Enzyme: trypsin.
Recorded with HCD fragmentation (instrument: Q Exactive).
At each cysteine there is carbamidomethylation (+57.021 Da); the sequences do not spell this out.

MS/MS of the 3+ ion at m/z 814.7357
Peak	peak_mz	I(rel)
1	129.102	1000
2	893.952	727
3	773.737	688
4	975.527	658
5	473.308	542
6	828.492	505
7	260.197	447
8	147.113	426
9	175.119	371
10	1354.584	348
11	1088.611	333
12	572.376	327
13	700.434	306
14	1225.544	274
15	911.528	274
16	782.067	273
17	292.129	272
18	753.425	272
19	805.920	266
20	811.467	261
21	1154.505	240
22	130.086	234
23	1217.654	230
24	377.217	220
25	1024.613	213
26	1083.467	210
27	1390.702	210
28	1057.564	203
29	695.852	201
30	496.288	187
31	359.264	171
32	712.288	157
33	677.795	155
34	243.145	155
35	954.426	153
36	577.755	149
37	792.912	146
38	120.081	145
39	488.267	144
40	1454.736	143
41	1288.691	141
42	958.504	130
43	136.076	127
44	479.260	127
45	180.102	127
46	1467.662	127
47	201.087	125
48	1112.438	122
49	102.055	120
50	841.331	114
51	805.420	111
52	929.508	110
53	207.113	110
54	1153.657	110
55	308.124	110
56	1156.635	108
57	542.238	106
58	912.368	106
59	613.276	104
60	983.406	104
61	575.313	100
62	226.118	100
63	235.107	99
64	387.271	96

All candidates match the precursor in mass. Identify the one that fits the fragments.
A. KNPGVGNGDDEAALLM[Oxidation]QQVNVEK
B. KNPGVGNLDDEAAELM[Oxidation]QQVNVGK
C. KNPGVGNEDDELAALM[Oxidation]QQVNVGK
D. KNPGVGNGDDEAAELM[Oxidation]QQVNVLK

(D)
Count of matched b and y ions: 12 for A, 3 for B, 3 for C and 24 for D.

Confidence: confident, 99%
Annotation: 102.055 Imm-E | 129.102 y1-H2O | 130.086 y1-NH3 | 147.113 y1 | 201.087 EA internal | 226.118 b2-NH3 | 243.145 b2 | 260.197 y2 | 359.264 y3 | 473.308 y4 | 479.260 b5-NH3 | 488.267 y8++ | 496.288 b5 | 542.238 b11++ | 572.376 y5 | 577.755 b12++ | 613.276 b13++ | 677.795 b14++ | 700.434 y6 | 811.467 y7-NH3 | 828.492 y7 | 911.528 y8-CH4SO | 954.426 b10 | 958.504 y8-NH3 | 975.527 y8 | 1024.613 y9-CH4SO | 1083.467 b11 | 1088.611 y9 | 1153.657 y10-CH4SO | 1154.505 b12 | 1217.654 y10 | 1225.544 b13 | 1288.691 y11 | 1354.584 b14 | 1467.662 b15